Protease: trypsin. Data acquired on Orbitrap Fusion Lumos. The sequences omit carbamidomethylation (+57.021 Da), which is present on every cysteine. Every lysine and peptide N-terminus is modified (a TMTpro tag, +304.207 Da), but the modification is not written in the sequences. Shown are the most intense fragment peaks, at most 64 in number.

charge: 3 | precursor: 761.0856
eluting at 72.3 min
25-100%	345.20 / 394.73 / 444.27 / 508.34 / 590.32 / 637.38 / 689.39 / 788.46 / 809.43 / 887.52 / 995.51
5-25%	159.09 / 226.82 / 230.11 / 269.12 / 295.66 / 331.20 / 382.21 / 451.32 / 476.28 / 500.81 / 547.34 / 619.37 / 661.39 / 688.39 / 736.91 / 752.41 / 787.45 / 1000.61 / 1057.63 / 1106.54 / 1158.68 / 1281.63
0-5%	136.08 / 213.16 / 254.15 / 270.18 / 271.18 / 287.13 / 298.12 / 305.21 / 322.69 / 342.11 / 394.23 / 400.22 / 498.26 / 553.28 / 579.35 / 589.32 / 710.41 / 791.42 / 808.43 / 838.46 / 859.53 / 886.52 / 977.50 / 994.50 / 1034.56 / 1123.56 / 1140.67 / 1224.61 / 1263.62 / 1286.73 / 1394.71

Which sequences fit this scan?
GNNVVVLGTQWGDEGK
Assignment confidence: very high
Other candidates: none

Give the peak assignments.
y1	451.32
y2	508.34
y3	637.38
y4	752.41
y5	809.43
y6	995.51
y6(2+)	498.26
y7	1123.56
y8	1224.61
y9	1281.63
y10	1394.71
b2	476.28
b3	590.32
b4	689.39
b5	788.46
b6	887.52
b7	1000.61
b8	1057.63
b9	1158.68
b10	1286.73
y3-H2O	619.37
y5-H2O	791.42
y6-H2O	977.50
y7-NH3	1106.54
y7-H2O(2+)	553.28
y9-H2O	1263.62
b9-H2O	1140.67
a4	661.39
a6	859.53
int. VL	213.16
int. TQ	230.11
int. GTQ-H2O	269.12
int. VLG	270.18
int. GTQ	287.13
int. LGTQ	400.22
imm(W)	159.09
cleaved tag	305.21

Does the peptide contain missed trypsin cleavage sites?
There are none.

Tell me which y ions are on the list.
y1, y2, y3, y4, y5, y6, y7, y8, y9 and y10.